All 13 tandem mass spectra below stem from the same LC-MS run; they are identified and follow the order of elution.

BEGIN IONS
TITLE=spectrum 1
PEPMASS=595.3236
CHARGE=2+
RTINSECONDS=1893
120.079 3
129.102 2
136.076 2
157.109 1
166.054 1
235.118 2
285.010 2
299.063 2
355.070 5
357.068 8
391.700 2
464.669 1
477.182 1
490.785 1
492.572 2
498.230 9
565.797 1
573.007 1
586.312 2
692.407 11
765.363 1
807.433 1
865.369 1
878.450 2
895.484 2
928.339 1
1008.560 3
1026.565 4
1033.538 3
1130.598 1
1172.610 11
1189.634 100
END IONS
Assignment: RPEDQRLIY
Assignment confidence: confident
Monoisotopic mass: 1188.6251 Da
Precursor mass error: +6.3 ppm
Protein: Homocysteine-responsive endoplasmic reticulum-resident ubiquitin-like domain member 1 protein (HERPUD1, Q15011)
Residues: 50-58
Identified fragments: 136.076 imm. Y | 391.700 b6^2 | 498.230 b4 | 586.312 parent-18^2 | 692.407 y5 | 765.363 b6-17 | 807.433 y6 | 878.450 b7-17 | 895.484 b7 | 1008.560 b8 | 1033.538 y8 | 1189.634 parent

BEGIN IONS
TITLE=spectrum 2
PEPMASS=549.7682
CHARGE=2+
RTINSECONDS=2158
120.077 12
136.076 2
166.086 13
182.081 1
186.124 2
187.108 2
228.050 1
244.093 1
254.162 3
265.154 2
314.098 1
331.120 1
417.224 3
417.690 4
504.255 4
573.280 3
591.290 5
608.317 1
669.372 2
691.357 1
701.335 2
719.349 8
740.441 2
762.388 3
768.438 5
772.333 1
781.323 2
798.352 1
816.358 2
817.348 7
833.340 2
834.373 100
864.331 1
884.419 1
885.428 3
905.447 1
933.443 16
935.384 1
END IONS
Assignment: RPYSSQDVF
Assignment confidence: confident
Monoisotopic mass: 1097.5142 Da
Precursor mass error: +7.0 ppm
Protein: Homologous-pairing protein 2 homolog (PSMC3IP, Q9P2W1)
Residues: 25-33
Identified fragments: 136.076 imm. Y | 166.086 y1 | 244.093 internal QD | 254.162 b2 | 265.154 y2 | 417.224 b3 | 417.690 b7^2 | 504.255 b4 | 573.280 b5-18 | 591.290 b5 | 691.357 a6 | 701.335 b6-18 | 719.349 b6 | 816.358 b7-18 | 817.348 b7-17 | 834.373 b7 | 905.447 a8 | 933.443 b8

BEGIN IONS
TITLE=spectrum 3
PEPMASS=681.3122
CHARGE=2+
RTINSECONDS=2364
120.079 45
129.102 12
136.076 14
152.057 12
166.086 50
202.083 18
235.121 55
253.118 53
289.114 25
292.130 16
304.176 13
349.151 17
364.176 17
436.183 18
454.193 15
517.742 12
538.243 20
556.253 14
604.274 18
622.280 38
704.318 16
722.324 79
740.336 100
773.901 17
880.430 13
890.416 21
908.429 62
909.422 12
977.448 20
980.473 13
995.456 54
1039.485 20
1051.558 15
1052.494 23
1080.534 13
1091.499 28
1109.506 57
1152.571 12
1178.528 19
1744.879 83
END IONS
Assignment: HPFSSPSPASGGSF
Assignment confidence: confident
Monoisotopic mass: 1360.6048 Da
Precursor mass error: +3.7 ppm
Protein: DNA cross-link repair 1A protein (DCLRE1A, Q6PJP8)
Residues: 185-198
Identified fragments: 120.079 imm. F | 166.086 y1 | 202.083 internal SGG | 235.121 b2 | 253.118 y2 | 289.114 internal SGGS | 292.130 y3-18 | 349.151 y4-18 | 364.176 b3-18 | 436.183 y5-18 | 454.193 y5 | 517.742 b11-18^2 | 538.243 b5-18 | 556.253 b5 | 604.274 y7-18 | 622.280 y7 | 722.324 b7-18 | 740.336 b7 | 880.430 a9 | 890.416 b9-18 | 908.429 b9 | 977.448 b10-18 | 995.456 b10 | 1052.494 b11 | 1091.499 b12-18 | 1109.506 b12 | 1178.528 b13-18

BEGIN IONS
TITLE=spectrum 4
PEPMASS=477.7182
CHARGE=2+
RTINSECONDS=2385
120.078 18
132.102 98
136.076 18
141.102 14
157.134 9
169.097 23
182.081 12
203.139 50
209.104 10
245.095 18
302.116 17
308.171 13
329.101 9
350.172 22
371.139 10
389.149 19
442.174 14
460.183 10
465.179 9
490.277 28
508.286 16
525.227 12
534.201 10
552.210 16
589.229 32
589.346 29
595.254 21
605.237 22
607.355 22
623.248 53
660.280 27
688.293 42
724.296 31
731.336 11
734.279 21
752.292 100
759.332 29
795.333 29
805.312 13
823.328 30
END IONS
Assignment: YPM(ox)GSAEAL
Assignment confidence: probable
Monoisotopic mass: 953.4164 Da
Precursor mass error: +5.7 ppm
Protein: Leucine-rich repeat and calponin homology domain-containing protein 1 (LRCH1, Q9Y2L9)
Residues: 481-489
Identified fragments: 132.102 y1 | 136.076 imm. Y | 203.139 y2 | 245.095 internal PM(ox) | 302.116 internal PM(ox)G | 389.149 internal PM(ox)GS | 460.183 internal PM(ox)GSA | 465.179 b4 | 534.201 b5-18 | 552.210 b5 | 589.229 internal PM(ox)GSAE | 595.254 a6 | 605.237 b6-18 | 623.248 b6 | 688.293 b7-64 | 724.296 a7 | 734.279 b7-18 | 752.292 b7 | 759.332 b8-64 | 795.333 a8 | 805.312 b8-18 | 823.328 b8

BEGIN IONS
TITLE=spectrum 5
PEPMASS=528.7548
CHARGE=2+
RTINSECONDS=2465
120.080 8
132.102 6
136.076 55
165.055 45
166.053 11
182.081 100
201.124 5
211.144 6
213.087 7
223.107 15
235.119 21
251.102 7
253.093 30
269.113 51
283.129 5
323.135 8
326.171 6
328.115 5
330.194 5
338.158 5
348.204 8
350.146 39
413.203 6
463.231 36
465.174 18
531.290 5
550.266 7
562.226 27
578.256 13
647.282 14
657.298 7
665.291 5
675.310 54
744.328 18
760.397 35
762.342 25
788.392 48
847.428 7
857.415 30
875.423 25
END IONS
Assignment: LPHDPDLSY
Assignment confidence: confident
Monoisotopic mass: 1055.4924 Da
Precursor mass error: +2.5 ppm
Protein: Zinc finger SWIM domain-containing protein 5 (ZSWIM5, Q9P217)
Residues: 748-756
Identified fragments: 136.076 imm. Y | 182.081 y1 | 201.124 internal LS | 211.144 b2 | 213.087 internal DP | 235.119 internal PH | 251.102 y2-18 | 253.093 internal HD | 269.113 y2 | 326.171 internal PDL | 328.115 internal DPD | 330.194 b3-18 | 338.158 b6^2 | 348.204 b3 | 350.146 internal PHD | 413.203 internal PDLS | 463.231 b4 | 465.174 internal HDPD | 562.226 internal PHDPD | 657.298 b6-18 | 675.310 b6 | 760.397 a7 | 788.392 b7 | 847.428 a8 | 857.415 b8-18 | 875.423 b8

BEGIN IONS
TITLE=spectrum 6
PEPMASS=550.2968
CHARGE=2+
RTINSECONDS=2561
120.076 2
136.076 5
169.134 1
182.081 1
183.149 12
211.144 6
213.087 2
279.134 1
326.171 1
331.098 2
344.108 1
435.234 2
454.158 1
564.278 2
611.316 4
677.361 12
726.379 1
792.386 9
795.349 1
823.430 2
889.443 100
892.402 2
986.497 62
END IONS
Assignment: LPPDIERPY
Assignment confidence: confident
Monoisotopic mass: 1098.5710 Da
Precursor mass error: +7.3 ppm
Protein: DBH-like monooxygenase protein 1 (MOXD1, Q6UVY6)
Residues: 566-574
Identified fragments: 136.076 imm. Y | 182.081 y1 | 183.149 a2 | 211.144 b2 | 213.087 internal PD | 279.134 y2 | 326.171 internal PDI | 435.234 y3 | 564.278 y4 | 611.316 internal PDIER | 677.361 y5 | 792.386 y6 | 889.443 y7 | 986.497 y8

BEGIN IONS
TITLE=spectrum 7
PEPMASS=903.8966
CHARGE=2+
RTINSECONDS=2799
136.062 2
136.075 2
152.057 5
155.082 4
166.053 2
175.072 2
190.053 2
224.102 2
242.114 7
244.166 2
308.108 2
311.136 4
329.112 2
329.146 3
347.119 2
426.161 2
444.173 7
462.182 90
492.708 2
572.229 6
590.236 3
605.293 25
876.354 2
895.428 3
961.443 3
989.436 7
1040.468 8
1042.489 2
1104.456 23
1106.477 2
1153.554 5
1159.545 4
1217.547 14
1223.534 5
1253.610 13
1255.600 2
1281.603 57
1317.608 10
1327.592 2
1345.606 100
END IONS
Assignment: (ac)-M(ox)ESARENIDLQPGSSD
Assignment confidence: probable
Monoisotopic mass: 1805.7738 Da
Precursor mass error: +2.7 ppm
Protein: Ninjurin-2 (NINJ2, Q9NZG7)
Residues: 1-16
Identified fragments: 155.082 internal PG | 175.072 internal SS | 190.053 b1 | 224.102 internal PGS-18 | 242.114 internal PGS | 308.108 y3 | 329.146 internal PGSS | 347.119 y4-18 | 444.173 y5-18 | 462.182 y5 | 572.229 y6-18 | 590.236 y6 | 876.354 b7 | 961.443 a8 | 989.436 b8 | 1040.468 b9-64 | 1104.456 b9 | 1153.554 b10-64 | 1217.547 b10 | 1281.603 b11-64 | 1317.608 a11 | 1327.592 b11-18 | 1345.606 b11

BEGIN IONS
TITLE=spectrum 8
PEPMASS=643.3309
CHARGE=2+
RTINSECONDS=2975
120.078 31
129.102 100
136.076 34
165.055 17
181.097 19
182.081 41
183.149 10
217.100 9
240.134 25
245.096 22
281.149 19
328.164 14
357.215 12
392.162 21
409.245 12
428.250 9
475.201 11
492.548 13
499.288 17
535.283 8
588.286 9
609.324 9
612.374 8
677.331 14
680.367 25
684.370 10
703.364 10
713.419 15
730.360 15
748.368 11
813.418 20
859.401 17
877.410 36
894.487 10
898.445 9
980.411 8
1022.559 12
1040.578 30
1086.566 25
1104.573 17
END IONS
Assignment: M(ox)PFTIAAEKVY
Assignment confidence: probable
Monoisotopic mass: 1284.6424 Da
Precursor mass error: +3.8 ppm
Protein: Antigen peptide transporter 2 (TAP2, Q03519)
Residues: 300-310
Identified fragments: 136.076 imm. Y | 181.097 b2-64 | 182.081 y1 | 217.100 a2 | 245.096 b2 | 281.149 y2 | 328.164 b3-64 | 357.215 internal EKV | 392.162 b3 | 409.245 y3 | 428.250 internal AEKV | 475.201 b4-18 | 588.286 b5-18 | 609.324 y5 | 677.331 b6 | 680.367 y6 | 684.370 b7-64 | 730.360 b7-18 | 748.368 b7 | 813.418 b8-64 | 859.401 b8-18 | 877.410 b8 | 894.487 y8 | 1040.578 b10-64 | 1086.566 b10-18 | 1104.573 b10

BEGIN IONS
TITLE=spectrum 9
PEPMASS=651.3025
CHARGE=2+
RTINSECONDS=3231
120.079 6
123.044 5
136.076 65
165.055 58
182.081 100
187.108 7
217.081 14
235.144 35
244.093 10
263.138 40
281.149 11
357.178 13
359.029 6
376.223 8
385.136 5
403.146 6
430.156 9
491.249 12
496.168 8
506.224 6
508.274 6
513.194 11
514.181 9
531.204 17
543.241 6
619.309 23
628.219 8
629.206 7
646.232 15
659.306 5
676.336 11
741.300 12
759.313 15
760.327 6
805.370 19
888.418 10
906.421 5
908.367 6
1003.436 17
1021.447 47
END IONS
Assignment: YVIDQGETDVY
Assignment confidence: confident
Monoisotopic mass: 1300.5823 Da
Precursor mass error: +6.2 ppm
Protein: cAMP-dependent protein kinase type I-alpha regulatory subunit (PRKAR1A, P10644)
Residues: 175-185
Identified fragments: 136.076 imm. Y | 182.081 y1 | 217.081 internal TD | 235.144 a2 | 244.093 internal DQ | 263.138 b2 | 281.149 y2 | 357.178 internal IDQ | 376.223 b3 | 403.146 internal GETD | 430.156 internal DQGE | 491.249 b4 | 619.309 b5 | 659.306 b6-17 | 676.336 b6 | 805.370 b7 | 906.421 b8 | 908.367 y8-18 | 1003.436 b9-18 | 1021.447 b9

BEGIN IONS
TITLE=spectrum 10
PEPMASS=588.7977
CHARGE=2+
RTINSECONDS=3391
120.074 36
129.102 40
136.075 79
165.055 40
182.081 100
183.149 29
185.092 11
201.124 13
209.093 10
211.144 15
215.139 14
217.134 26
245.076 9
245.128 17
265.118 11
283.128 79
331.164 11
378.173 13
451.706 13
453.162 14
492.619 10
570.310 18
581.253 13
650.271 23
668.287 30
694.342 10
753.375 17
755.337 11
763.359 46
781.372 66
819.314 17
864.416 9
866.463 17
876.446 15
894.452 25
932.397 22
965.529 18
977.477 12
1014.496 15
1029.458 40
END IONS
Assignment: (pyro)-QPDEKSIITY
Assignment confidence: confident
Monoisotopic mass: 1175.5710 Da
Precursor mass error: +8.3 ppm
Identified fragments: 136.075 imm. Y | 182.081 y1 | 201.124 internal SI | 209.093 b2 | 215.139 internal IT | 245.076 internal DE | 265.118 y2-18 | 283.128 y2 | 453.162 b4 | 581.253 b5 | 650.271 b6-18 | 668.287 b6 | 753.375 a7 | 763.359 b7-18 | 781.372 b7 | 866.463 a8 | 876.446 b8-18 | 894.452 b8 | 977.477 b9-18

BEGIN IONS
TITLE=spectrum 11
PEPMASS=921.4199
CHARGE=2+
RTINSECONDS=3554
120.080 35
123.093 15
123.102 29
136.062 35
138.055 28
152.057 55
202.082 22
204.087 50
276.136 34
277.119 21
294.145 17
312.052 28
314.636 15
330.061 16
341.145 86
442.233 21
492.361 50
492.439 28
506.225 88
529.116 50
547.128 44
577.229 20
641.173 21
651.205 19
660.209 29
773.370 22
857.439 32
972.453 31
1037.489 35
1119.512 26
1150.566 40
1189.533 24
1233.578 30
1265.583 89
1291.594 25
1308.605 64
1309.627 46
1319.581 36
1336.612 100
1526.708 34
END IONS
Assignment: NSNNFDLNRNFPDQF
Assignment confidence: confident
Monoisotopic mass: 1840.8129 Da
Precursor mass error: +6.7 ppm
Protein: Carboxypeptidase D (CPD, O75976)
Residues: 627-641
Identified fragments: 120.080 imm. F | 202.082 b2 | 276.136 y2-18 | 277.119 y2-17 | 294.145 y2 | 341.145 internal PDQ | 506.225 y4 | 577.229 b5 | 1037.489 y8 | 1150.566 y9 | 1189.533 b10 | 1265.583 y10 | 1308.605 a11 | 1319.581 b11-17 | 1336.612 b11 | 1526.708 y12

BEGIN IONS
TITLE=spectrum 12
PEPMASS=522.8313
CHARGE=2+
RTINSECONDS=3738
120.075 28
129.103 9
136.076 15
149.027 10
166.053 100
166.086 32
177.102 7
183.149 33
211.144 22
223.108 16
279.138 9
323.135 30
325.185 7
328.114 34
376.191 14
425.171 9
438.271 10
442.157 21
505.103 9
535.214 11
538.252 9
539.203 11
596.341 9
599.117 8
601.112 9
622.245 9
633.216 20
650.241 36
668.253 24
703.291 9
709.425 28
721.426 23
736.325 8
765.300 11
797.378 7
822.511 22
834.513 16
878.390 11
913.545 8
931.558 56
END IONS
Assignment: LPINLKTVF
Assignment confidence: confident
Monoisotopic mass: 1043.6379 Da
Precursor mass error: +9.7 ppm
Protein: von Willebrand factor A domain-containing protein 8 (VWA8, A3KMH1)
Residues: 1265-1273
Identified fragments: 166.086 y1 | 183.149 a2 | 211.144 b2 | 325.185 internal PIN | 438.271 b4 | 721.426 y6 | 834.513 y7 | 913.545 y8-18 | 931.558 y8
Likely interfering peptide: EPNPDDPLM(ox), 2+, precursor 522.23. Ions: 166.053 y1 | 279.138 y2 | 376.191 y3 | 668.253 b6 | 703.291 y6 | 765.300 b7 | 878.390 b8

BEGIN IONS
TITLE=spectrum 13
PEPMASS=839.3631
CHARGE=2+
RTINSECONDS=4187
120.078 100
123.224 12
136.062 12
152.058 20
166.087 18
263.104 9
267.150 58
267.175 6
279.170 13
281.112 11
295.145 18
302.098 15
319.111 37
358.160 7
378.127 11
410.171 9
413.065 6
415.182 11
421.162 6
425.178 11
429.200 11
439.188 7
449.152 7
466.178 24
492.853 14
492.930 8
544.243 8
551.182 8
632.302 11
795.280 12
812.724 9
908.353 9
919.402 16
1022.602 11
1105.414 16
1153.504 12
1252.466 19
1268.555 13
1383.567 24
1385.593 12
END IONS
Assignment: FFDDSFSEAHSEFL
Assignment confidence: probable
Monoisotopic mass: 1676.6995 Da
Precursor mass error: +7.3 ppm
Protein: Protein disulfide-isomerase A3 (PDIA3, P30101)
Residues: 159-172
Identified fragments: 120.078 imm. F | 263.104 internal FD | 267.150 a2 | 279.170 y2 | 295.145 b2 | 378.127 internal FDD | 410.171 b3 | 425.178 internal SEAH | 632.302 y5 | 919.402 y8 | 1153.504 y10 | 1252.466 b11-18 | 1268.555 y11 | 1383.567 y12

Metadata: Sample: Homo sapiens. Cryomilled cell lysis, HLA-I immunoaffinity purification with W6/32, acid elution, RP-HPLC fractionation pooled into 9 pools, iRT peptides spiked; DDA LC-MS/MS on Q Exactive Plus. Recorded for this sample: strain: C1R.B*35:01; material: B-lymphoblastoid cells; genotype: transfected with HLA-B*35:01; treatment: uninfected; extract: HLA class I peptides immunopurified with W6/32 antibody; fraction: pool 5. Enzyme: none (no digestion step).